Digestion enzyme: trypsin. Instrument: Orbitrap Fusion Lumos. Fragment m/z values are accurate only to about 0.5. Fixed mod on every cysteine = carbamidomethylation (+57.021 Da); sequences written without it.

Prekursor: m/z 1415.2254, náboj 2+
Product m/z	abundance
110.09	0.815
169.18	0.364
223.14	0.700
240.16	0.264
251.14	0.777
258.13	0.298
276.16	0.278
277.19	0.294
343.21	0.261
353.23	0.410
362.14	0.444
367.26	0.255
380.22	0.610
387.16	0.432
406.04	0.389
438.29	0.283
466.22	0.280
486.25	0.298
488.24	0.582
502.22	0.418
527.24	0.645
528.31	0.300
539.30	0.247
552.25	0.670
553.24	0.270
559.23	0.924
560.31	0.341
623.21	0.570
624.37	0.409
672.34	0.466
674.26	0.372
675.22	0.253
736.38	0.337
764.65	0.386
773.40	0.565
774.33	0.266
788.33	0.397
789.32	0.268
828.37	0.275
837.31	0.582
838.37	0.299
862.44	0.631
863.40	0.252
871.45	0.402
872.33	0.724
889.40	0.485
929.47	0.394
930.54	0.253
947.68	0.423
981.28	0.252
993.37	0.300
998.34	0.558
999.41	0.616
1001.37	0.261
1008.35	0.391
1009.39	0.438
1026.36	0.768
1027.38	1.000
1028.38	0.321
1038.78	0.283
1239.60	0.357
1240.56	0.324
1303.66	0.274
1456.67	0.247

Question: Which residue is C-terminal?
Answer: The residue is lysine (K).

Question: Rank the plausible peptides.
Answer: HLEFFNTHPYVAAPVLGVTLAM(+15.99)EEK, probability 99%

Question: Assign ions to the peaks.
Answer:
m/z 276.16: y2
m/z 552.25: y4
m/z 623.21: y5
m/z 736.38: y6
m/z 837.31: y7
m/z 993.37: y9
m/z 251.14: b2
m/z 380.22: b3
m/z 527.24: b4
m/z 674.26: b5
m/z 788.33: b6
m/z 889.40: b7
m/z 1026.36: b8
m/z 1456.67: b12
m/z 862.44: b15(2+)
m/z 947.68: b17(2+)
m/z 258.13: y2-18
m/z 362.14: b3-18
m/z 871.45: b7-18
m/z 872.33: b7-17
m/z 1009.39: b8-17
m/z 223.14: a2
m/z 528.31: b4 13C
m/z 553.24: y4 13C
m/z 838.37: y7 13C

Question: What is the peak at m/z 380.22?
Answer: The peak at m/z 380.22 is the ion b3, which here means the first 3 residues (HLE), charge 1+.

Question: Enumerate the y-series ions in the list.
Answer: y2, y4, y5, y6, y7 and y9.

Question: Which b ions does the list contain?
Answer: b2, b3, b4, b5, b6, b7, b8, b12, b15 and b17.

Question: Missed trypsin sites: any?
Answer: Count: 0.